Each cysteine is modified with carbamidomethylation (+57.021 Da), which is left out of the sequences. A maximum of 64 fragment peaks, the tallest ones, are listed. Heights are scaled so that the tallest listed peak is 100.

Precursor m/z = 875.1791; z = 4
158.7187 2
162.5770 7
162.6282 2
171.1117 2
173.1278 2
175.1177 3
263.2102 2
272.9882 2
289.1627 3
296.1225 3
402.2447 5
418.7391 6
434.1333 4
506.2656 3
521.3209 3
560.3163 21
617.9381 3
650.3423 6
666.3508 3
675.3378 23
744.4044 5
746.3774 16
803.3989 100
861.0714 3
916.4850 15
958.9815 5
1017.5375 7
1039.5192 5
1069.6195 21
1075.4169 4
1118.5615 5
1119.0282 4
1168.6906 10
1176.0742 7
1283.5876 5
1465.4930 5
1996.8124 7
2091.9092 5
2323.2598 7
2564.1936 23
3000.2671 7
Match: KHGHLNIVGLVGSIDNDFCGTDMTIGADSALNR
Probability: 0.90
Precursor error: +1.3 ppm | Matched intensity: 68% | Bonds covered: 11 of 32 | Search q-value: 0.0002 | Stretches of unproven order: K1-L10, G12-M23, S29-A30
Fragment assignments: y1 175.1177, y2 289.1627, y3 402.2447, y5 560.3163, y6 675.3378, y7 746.3774, y8 803.3989, y9 916.4850, y10 1017.5375, b10 1069.6195, b11 1168.6906, b24-H2O 2564.1936, internal GL 171.1117, internal CGTD 434.1333

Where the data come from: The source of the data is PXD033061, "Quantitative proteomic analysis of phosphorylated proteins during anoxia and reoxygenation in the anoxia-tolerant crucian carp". Sample: Carassius carassius. Recorded for this sample: material: brain; extract: phosphopeptides (TiO2 enrichment). Proteolysis was carried out with trypsin. Data acquired on Q Exactive.